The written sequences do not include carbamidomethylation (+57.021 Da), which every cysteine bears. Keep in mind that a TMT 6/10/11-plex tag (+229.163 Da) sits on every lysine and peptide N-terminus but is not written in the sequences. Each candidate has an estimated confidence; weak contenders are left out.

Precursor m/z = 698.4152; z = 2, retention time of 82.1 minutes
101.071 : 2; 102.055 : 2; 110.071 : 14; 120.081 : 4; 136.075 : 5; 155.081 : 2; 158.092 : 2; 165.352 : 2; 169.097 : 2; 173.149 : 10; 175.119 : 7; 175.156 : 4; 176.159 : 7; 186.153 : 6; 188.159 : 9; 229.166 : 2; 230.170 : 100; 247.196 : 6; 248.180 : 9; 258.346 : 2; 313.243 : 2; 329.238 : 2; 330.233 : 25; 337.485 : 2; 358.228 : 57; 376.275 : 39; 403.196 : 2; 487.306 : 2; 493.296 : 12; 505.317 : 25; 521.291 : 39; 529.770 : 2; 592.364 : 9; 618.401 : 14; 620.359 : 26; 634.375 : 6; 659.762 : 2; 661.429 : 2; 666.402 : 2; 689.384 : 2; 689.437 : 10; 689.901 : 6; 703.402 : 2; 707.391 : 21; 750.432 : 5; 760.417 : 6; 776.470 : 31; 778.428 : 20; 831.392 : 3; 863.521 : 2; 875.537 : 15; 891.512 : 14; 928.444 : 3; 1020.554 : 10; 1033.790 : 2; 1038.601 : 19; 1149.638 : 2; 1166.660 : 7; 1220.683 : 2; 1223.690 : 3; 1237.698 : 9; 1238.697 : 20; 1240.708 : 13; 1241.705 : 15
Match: QYVSAIEK
Est. probability: 99%
Modified residues: only the fixed ones; Intensity explained: 73%; Bond coverage: 7 of 7; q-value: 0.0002; Protein's organism: Mus musculus; Precursor neutral mass: 1394.816 Da
Annotation:
ion	m/z
imm(Q)	101.071
imm(E)	102.055
imm(Y)	136.075
tag ion	230.170
a1	330.233
b1	358.228
y1	376.275
y2-H2O	487.306
a2	493.296
y2	505.317
b2	521.291
a3	592.364
y3	618.401
b3	620.359
b4-H2O	689.384
y4	689.437
parent-NH3++	689.901
b4	707.391
a5	750.432
b5-H2O	760.417
y5	776.470
b5	778.428
a6	863.521
y6	875.537
b6	891.512
b7	1020.554
y7	1038.601

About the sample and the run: The sample was prepared from Mus musculus. Digestion enzyme: trypsin. Which instrument and fragmentation? Q Exactive and HCD.